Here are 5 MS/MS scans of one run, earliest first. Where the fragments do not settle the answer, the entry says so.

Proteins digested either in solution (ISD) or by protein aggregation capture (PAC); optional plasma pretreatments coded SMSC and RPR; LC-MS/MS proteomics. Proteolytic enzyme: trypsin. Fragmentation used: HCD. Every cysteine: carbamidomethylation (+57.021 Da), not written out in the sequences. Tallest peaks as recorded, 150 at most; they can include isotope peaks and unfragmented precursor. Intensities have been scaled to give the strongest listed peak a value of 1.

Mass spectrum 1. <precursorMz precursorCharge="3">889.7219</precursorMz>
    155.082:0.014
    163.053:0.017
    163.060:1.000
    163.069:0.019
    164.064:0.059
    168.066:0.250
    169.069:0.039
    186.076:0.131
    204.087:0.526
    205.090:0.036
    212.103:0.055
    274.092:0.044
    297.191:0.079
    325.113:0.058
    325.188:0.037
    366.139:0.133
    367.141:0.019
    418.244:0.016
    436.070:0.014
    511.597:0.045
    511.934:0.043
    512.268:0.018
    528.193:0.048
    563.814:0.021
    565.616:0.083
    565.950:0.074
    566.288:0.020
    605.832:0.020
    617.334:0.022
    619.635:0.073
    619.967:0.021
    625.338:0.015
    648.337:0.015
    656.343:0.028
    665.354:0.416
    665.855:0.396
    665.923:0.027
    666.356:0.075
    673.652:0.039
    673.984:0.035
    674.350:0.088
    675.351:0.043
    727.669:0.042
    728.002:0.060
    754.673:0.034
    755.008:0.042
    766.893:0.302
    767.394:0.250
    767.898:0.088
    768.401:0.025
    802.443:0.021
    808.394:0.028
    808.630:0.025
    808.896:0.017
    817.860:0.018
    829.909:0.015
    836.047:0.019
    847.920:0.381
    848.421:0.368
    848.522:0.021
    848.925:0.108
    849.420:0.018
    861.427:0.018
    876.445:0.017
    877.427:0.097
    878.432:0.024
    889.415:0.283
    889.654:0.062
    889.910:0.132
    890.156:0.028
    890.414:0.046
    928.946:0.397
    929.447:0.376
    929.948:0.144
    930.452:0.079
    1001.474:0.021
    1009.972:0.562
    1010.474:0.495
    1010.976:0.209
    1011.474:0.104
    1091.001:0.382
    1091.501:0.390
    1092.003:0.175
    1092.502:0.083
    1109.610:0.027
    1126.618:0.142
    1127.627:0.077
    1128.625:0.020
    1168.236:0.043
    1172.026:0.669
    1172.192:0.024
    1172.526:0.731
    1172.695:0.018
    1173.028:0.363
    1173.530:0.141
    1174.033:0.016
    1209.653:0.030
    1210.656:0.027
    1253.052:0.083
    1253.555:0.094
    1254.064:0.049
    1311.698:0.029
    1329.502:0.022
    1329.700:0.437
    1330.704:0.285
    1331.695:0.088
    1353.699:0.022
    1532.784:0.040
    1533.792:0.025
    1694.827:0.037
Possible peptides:
1. GPGIKPN(HexNAc2Hex7)QTSK (confidence 0.90)
Precursor error: +0.4 ppm
Backbone bonds with an ion: 4 of 10
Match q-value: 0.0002
Order not fixed by the main ion series: G1-P2, P6-K11
Assignments: 155.082 b2 | 168.066 oxonium HexNAc-2H2O | 169.069 oxonium HexNAc-2H2O isotope | 186.076 oxonium HexNAc-H2O | 204.087 oxonium HexNAc | 205.090 oxonium HexNAc isotope | 212.103 b3 | 297.191 a4 | 325.188 b4 | 366.139 oxonium HexHexNAc | 367.141 oxonium HexHexNAc isotope | 511.597 Y2 3+ | 511.934 Y2 3+ isotope | 512.268 Y2 3+ 2nd isotope | 528.193 oxonium Hex2HexNAc | 563.814 Y0 2+ | 565.616 Y3 3+ | 565.950 Y3 3+ isotope | 566.288 Y3 3+ 2nd isotope | 619.635 Y4 3+ | 619.967 Y4 3+ isotope | 656.343 y6-H2O | 665.354 Y1 2+ | 665.855 Y1 2+ isotope | 666.356 Y1 2+ 2nd isotope | 673.652 Y5 3+ | 673.984 Y5 3+ isotope | 674.350 y6 | 675.351 y6 isotope | 766.893 Y2 2+ | 767.394 Y2 2+ isotope | 767.898 Y2 2+ 2nd isotope | 768.401 Y2 2+ 3rd isotope | 802.443 y7 | 847.920 Y3 2+ | 848.421 Y3 2+ isotope | 848.925 Y3 2+ 2nd isotope | 849.420 Y3 2+ 3rd isotope | 928.946 Y4 2+ | 929.447 Y4 2+ isotope | 929.948 Y4 2+ 2nd isotope | 930.452 Y4 2+ 3rd isotope | 1009.972 Y5 2+ | 1010.474 Y5 2+ isotope | 1010.976 Y5 2+ 2nd isotope | 1011.474 Y5 2+ 3rd isotope | 1126.618 Y0 | 1127.627 Y0 isotope | 1128.625 Y0 2nd isotope | 1329.700 Y1 | 1330.704 Y1 isotope | 1532.784 Y2 | 1533.792 Y2 isotope | 1694.827 Y3

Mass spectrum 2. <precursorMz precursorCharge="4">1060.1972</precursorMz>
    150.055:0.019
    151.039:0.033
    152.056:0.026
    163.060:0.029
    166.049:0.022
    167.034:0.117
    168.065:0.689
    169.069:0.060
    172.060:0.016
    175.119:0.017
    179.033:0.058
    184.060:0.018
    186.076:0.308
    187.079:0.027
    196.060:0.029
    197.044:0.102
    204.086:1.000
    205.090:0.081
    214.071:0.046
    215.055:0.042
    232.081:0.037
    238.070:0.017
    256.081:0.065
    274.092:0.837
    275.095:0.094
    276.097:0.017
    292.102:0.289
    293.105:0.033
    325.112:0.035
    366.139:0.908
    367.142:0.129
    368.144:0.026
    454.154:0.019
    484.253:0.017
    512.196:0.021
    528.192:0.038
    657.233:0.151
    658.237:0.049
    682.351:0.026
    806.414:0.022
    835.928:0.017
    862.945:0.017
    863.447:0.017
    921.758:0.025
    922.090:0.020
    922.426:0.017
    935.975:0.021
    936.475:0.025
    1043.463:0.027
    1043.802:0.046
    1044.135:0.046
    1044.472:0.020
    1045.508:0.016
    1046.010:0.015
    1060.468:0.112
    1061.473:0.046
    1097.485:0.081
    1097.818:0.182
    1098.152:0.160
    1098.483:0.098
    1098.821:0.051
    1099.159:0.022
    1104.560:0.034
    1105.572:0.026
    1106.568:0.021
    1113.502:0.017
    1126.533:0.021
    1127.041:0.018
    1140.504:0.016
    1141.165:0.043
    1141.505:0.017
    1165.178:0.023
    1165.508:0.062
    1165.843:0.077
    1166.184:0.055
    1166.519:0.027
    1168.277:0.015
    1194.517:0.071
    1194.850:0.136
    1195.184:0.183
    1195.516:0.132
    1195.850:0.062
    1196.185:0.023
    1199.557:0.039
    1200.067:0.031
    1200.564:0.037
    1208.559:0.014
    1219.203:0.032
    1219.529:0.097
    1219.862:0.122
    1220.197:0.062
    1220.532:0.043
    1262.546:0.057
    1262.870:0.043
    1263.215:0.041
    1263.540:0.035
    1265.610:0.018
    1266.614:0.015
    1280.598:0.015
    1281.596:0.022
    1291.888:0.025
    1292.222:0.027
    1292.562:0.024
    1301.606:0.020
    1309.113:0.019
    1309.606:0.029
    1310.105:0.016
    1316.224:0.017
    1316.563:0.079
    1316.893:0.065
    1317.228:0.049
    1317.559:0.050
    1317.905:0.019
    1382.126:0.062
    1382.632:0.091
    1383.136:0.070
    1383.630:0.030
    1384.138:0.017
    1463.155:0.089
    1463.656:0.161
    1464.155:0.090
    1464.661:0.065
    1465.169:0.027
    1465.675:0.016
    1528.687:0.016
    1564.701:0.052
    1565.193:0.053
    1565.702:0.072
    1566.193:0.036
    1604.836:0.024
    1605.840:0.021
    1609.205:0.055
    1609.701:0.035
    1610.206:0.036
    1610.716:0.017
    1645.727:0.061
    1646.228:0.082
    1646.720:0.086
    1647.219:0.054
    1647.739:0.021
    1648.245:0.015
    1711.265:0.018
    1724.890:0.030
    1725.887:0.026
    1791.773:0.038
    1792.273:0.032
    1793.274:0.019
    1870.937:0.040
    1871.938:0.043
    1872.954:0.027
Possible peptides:
1. KKPN(HexNAc5Hex6Fuc1NeuAc2)ATAEPTPPDR (confidence 0.90)
Precursor error: +0.6 ppm
Backbone bonds with an ion: 4 of 13
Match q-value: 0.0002
Order not fixed by the main ion series: P3-E8, P9-T10, P11-D13
Assignments: 168.065 oxonium HexNAc-2H2O | 169.069 oxonium HexNAc-2H2O isotope | 175.119 y1 | 186.076 oxonium HexNAc-H2O | 187.079 oxonium HexNAc-H2O isotope | 204.086 oxonium HexNAc | 205.090 oxonium HexNAc isotope | 274.092 oxonium NeuAc-H2O | 275.095 oxonium NeuAc-H2O isotope | 276.097 oxonium NeuAc-H2O 2nd isotope | 292.102 oxonium NeuAc | 293.105 oxonium NeuAc isotope | 366.139 oxonium HexHexNAc | 367.142 oxonium HexHexNAc isotope | 368.144 oxonium HexHexNAc 2nd isotope | 484.253 y4 | 512.196 oxonium HexHexNAcFuc | 528.192 oxonium Hex2HexNAc | 657.233 oxonium HexHexNAcNeuAc | 658.237 oxonium HexHexNAcNeuAc isotope | 682.351 y6 | 862.945 Y1 2+ | 863.447 Y1 2+ isotope | 935.975 Y1+Fuc 2+ | 936.475 Y1+Fuc 2+ isotope | 1045.508 Y3 2+ | 1046.010 Y3 2+ isotope | 1126.533 Y4 2+ | 1127.041 Y4 2+ isotope | 1265.610 y12 | 1266.614 y12 isotope | 1724.890 Y1 | 1725.887 Y1 isotope | 1870.937 Y1+Fuc | 1871.938 Y1+Fuc isotope | 1872.954 Y1+Fuc 2nd isotope

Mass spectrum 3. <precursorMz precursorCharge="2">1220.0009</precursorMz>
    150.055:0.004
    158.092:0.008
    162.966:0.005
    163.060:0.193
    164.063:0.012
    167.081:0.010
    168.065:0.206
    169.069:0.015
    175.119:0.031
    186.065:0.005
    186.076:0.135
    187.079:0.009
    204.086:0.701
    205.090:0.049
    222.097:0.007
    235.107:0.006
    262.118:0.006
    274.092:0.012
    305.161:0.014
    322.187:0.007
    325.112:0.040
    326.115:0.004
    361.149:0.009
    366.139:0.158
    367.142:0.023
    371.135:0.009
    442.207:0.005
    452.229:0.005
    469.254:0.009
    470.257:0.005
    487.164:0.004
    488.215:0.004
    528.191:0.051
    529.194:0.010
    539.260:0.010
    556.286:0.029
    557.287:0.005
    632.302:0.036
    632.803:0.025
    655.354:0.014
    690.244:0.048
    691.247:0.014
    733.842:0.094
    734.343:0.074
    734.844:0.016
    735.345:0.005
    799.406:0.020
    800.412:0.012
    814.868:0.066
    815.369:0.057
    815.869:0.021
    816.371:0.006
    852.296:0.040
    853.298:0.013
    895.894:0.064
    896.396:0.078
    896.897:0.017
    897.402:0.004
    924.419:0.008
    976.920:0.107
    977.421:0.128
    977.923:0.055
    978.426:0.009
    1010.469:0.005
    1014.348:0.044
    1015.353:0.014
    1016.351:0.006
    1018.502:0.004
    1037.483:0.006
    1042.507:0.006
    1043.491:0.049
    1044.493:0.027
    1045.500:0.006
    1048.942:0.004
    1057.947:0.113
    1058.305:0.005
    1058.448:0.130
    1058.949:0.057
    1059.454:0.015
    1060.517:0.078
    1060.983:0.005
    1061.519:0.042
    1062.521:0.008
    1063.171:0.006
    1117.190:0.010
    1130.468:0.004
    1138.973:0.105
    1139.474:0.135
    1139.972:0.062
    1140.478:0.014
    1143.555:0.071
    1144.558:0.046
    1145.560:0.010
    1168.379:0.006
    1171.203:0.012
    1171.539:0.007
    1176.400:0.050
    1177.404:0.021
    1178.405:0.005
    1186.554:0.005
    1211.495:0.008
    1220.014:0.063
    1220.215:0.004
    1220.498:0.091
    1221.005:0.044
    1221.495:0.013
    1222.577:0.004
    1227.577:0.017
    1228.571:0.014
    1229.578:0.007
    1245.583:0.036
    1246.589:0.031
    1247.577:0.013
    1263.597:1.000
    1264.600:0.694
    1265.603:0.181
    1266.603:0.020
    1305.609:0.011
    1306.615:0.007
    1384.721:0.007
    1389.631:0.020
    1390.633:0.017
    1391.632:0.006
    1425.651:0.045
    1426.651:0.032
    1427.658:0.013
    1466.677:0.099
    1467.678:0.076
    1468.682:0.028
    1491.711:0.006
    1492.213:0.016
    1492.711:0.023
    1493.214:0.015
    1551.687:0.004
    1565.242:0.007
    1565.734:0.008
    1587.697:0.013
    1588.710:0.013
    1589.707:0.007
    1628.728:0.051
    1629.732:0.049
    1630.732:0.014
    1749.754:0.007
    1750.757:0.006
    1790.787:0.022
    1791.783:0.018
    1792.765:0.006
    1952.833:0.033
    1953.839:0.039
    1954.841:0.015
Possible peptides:
1. FN(HexNAc2Hex6)GSVSFFR (confidence 0.90)
Precursor error: -0.9 ppm
Backbone bonds with an ion: 4 of 8
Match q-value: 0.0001
Order not fixed by the main ion series: F1-N2, G3-S4, S6-F8
Assignments: 168.065 oxonium HexNAc-2H2O | 169.069 oxonium HexNAc-2H2O isotope | 175.119 y1 | 186.076 oxonium HexNAc-H2O | 187.079 oxonium HexNAc-H2O isotope | 204.086 oxonium HexNAc | 205.090 oxonium HexNAc isotope | 235.107 int(SF) | 305.161 y2-NH3 | 366.139 oxonium HexHexNAc | 367.142 oxonium HexHexNAc isotope | 528.191 oxonium Hex2HexNAc | 529.194 oxonium Hex2HexNAc isotope | 539.260 y4-NH3 | 556.286 y4 | 557.287 y4 isotope | 632.302 Y1 2+ | 632.803 Y1 2+ isotope | 655.354 y5 | 733.842 Y2 2+ | 734.343 Y2 2+ isotope | 734.844 Y2 2+ 2nd isotope | 735.345 Y2 2+ 3rd isotope | 799.406 y7 | 800.412 y7 isotope | 814.868 Y3 2+ | 815.369 Y3 2+ isotope | 815.869 Y3 2+ 2nd isotope | 816.371 Y3 2+ 3rd isotope | 895.894 Y4 2+ | 896.396 Y4 2+ isotope | 896.897 Y4 2+ 2nd isotope | 897.402 Y4 2+ 3rd isotope | 976.920 Y5 2+ | 977.421 Y5 2+ isotope | 977.923 Y5 2+ 2nd isotope | 978.426 Y5 2+ 3rd isotope | 1060.517 Y0 | 1061.519 Y0 isotope | 1062.521 Y0 2nd isotope | 1263.597 Y1 | 1264.600 Y1 isotope | 1265.603 Y1 2nd isotope | 1266.603 Y1 3rd isotope | 1466.677 Y2 | 1467.678 Y2 isotope | 1468.682 Y2 2nd isotope | 1628.728 Y3 | 1629.732 Y3 isotope | 1630.732 Y3 2nd isotope | 1790.787 Y4 | 1791.783 Y4 isotope | 1952.833 Y5 | 1953.839 Y5 isotope | 1954.841 Y5 2nd isotope

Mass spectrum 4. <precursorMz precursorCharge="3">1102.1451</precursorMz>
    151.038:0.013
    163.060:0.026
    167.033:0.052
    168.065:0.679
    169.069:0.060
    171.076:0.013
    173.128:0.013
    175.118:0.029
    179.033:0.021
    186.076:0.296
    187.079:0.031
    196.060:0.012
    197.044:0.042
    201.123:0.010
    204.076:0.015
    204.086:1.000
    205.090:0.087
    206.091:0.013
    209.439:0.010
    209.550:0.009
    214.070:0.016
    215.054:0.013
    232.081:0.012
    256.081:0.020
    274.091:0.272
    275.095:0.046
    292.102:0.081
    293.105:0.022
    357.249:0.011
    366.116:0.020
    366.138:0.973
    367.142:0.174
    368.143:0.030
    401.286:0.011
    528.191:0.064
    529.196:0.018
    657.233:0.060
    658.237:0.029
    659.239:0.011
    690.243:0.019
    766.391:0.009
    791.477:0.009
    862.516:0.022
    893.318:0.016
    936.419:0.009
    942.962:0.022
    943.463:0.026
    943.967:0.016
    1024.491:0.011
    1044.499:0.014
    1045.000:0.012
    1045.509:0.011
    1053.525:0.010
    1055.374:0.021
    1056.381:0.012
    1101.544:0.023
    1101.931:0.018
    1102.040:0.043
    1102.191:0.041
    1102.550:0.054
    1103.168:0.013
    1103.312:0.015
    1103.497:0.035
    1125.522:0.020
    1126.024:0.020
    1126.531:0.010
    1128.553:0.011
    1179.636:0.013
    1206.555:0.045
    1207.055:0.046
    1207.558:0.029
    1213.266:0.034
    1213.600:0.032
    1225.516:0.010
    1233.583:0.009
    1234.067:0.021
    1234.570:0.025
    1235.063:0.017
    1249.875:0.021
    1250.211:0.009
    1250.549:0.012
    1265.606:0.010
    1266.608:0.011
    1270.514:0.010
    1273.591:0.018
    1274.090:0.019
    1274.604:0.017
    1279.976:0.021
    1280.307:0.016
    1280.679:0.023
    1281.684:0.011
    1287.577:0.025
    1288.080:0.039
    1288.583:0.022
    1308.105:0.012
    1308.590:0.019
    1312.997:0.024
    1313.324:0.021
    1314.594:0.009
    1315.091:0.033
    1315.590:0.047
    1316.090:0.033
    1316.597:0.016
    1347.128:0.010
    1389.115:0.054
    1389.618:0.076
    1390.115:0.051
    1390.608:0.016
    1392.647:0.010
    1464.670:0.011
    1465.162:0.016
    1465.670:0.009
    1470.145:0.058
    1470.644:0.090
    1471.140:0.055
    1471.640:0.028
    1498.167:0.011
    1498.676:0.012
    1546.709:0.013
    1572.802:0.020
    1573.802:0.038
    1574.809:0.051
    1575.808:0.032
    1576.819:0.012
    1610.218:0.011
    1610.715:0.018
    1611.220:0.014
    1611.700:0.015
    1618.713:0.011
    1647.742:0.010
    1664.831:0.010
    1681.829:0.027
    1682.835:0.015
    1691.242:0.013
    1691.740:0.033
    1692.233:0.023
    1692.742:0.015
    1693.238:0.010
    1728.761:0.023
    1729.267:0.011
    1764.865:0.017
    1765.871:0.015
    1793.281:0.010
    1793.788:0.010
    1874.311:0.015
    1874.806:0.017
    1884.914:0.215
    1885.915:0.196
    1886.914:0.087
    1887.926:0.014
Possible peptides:
1. TANDTSTEAYNLLLR plus an N-glycan near 1623 Da; its composition is open (confidence 0.90)
Assignments: 168.065 oxonium HexNAc-2H2O | 169.069 oxonium HexNAc-2H2O isotope | 175.118 y1 | 186.076 oxonium HexNAc-H2O | 187.079 oxonium HexNAc-H2O isotope | 204.086 oxonium HexNAc | 205.090 oxonium HexNAc isotope | 206.091 oxonium HexNAc 2nd isotope | 366.138 oxonium HexHexNAc | 367.142 oxonium HexHexNAc isotope | 368.143 oxonium HexHexNAc 2nd isotope | 401.286 y3 | 528.191 oxonium Hex2HexNAc | 529.196 oxonium Hex2HexNAc isotope | 862.516 y7 | 942.962 Y1 2+ | 943.463 Y1 2+ isotope | 943.967 Y1 2+ 2nd isotope | 1044.499 Y2 2+ | 1045.000 Y2 2+ isotope | 1045.509 Y2 2+ 2nd isotope | 1125.522 Y3 2+ | 1126.024 Y3 2+ isotope | 1126.531 Y3 2+ 2nd isotope | 1179.636 y10 | 1206.555 Y4 2+ | 1207.055 Y4 2+ isotope | 1207.558 Y4 2+ 2nd isotope | 1280.679 y11 | 1281.684 y11 isotope | 1287.577 Y5 2+ | 1288.080 Y5 2+ isotope | 1288.583 Y5 2+ 2nd isotope | 1681.829 Y0 | 1682.835 Y0 isotope | 1884.914 Y1 | 1885.915 Y1 isotope | 1886.914 Y1 2nd isotope | 1887.926 Y1 3rd isotope

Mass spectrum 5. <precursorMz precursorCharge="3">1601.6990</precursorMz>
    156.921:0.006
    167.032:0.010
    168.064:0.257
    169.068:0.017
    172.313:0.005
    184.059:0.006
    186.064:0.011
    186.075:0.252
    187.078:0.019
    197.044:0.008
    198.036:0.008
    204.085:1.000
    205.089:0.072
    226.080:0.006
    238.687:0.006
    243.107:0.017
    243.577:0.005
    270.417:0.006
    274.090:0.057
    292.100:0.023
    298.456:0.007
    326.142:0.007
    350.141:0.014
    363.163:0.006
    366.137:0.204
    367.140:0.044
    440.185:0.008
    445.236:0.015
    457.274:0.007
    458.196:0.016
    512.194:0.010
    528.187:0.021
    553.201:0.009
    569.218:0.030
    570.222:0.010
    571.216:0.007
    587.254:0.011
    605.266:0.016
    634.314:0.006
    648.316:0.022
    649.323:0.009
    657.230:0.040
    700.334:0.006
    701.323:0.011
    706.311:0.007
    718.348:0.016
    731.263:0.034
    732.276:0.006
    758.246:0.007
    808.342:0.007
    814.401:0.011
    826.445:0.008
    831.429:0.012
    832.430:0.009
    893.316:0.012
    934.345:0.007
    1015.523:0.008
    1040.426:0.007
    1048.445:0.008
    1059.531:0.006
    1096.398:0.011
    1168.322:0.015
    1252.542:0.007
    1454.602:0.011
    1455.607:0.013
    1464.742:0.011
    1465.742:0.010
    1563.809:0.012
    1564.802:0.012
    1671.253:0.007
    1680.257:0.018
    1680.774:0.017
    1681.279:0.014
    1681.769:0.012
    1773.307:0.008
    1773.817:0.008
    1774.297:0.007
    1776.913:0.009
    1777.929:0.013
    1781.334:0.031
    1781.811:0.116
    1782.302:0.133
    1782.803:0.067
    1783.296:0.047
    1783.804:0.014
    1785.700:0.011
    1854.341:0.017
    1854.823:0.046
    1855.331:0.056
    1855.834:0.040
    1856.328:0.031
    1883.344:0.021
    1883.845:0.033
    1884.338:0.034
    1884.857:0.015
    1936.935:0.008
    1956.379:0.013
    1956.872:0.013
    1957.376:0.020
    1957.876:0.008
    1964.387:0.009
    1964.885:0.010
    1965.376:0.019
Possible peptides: no reliable match